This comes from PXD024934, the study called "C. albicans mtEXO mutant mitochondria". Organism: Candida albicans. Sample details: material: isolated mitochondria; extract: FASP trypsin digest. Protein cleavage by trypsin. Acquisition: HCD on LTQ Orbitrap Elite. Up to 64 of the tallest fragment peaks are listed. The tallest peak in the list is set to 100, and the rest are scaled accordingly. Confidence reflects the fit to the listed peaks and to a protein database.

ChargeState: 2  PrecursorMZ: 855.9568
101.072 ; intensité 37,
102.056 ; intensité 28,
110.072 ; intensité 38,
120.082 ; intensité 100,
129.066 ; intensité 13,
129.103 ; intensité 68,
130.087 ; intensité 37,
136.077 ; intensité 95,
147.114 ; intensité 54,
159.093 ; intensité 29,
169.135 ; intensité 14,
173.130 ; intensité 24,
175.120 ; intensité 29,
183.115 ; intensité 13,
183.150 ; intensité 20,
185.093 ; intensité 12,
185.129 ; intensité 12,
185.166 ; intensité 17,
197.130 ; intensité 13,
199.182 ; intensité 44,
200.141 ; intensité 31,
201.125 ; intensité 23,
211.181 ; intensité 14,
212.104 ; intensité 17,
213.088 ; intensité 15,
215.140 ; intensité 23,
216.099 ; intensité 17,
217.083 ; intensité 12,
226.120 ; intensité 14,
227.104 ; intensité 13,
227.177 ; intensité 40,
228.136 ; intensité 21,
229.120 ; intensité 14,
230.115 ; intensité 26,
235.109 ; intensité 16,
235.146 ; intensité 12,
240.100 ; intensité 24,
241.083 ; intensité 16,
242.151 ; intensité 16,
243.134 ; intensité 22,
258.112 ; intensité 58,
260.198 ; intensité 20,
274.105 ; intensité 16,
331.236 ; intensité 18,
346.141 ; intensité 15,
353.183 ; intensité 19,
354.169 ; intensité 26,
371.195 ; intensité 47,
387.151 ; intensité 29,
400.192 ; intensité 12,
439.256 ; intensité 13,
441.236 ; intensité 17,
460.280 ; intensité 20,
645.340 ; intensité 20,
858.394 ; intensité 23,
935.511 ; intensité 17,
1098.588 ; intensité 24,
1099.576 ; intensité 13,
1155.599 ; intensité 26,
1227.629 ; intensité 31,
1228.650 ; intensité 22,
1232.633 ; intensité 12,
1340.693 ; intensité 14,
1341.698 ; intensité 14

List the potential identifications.
QELIEYTNFIEALK (very strong)

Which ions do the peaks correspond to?
101.072: a1, 102.056: immonium E, 120.082: immonium F, 129.103: y1-H2O, 130.087: y1-NH3, 136.077: immonium Y, 147.114: y1, 185.129: internal AL, 199.182: internal LI-CO, 215.140: internal EL-CO, 216.099: internal TN, 227.177: internal LI, 230.115: a2, 240.100: b2-H2O, 241.083: b2-NH3, 243.134: internal EL, 258.112: b2, 260.198: y2, 331.236: y3, 353.183: b3-H2O, 354.169: b3-NH3, 371.195: b3, 460.280: y4, 1098.588: y9, 1227.629: y10

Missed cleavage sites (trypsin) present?
Count: 0.

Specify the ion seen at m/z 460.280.
The peak at m/z 460.280 is the ion y4, which here means the last 4 residues (EALK), charge 1+.

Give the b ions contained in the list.
b2 and b3.

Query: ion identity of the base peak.
m/z 120.082 is labelled immonium F, which refers to the immonium ion of phenylalanine.